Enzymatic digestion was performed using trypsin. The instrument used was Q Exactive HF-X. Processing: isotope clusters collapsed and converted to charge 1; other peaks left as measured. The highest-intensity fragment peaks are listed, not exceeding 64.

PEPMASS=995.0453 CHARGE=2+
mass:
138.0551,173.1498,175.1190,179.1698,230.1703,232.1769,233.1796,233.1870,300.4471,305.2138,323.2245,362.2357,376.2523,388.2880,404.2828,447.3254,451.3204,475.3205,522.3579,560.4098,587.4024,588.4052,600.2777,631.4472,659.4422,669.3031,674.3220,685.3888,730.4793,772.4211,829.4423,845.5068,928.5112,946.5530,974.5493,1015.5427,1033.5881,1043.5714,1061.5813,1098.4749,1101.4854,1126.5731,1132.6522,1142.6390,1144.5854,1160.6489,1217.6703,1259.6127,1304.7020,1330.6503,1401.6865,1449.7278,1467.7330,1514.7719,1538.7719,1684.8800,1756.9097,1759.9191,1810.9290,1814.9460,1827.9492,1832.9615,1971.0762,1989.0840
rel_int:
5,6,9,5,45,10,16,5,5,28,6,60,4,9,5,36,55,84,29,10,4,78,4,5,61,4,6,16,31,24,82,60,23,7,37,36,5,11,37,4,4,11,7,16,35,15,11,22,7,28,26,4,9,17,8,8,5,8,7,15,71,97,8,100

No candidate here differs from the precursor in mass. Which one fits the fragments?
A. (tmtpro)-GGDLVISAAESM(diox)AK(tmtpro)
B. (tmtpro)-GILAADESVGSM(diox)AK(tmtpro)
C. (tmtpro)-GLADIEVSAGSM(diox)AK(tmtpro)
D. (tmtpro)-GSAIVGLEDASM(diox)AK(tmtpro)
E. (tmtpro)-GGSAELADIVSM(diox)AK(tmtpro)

B fits best.

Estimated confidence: 90%
Assignments: prec = 1989.0840, b2 = 475.3205, y5 = 829.4423, b3 = 588.4052, b4 = 659.4422, b1 = 362.2357, b6 = 845.5068, y1 = 451.3204, b7 = 974.5493, b8 = 1061.5813, y7 = 1015.5427, a2 = 447.3254, y8 = 1144.5854, b5 = 730.4793, y2 = 522.3579, tag ion = 305.2138, y10 = 1330.6503, y11 = 1401.6865, y4 = 772.4211, y6 = 928.5112, y9 = 1259.6127, y12 = 1514.7719, y3 = 685.3888, b9-H2O = 1142.6390, b9 = 1160.6489, b10 = 1217.6703, b8-H2O = 1043.5714, y8-H2O = 1126.5731, a3 = 560.4098, b12 = 1467.7330, b13 = 1538.7719, b11 = 1304.7020, a7 = 946.5530, a9 = 1132.6522, a4 = 631.4472, a8 = 1033.5881, b12-H2O = 1449.7278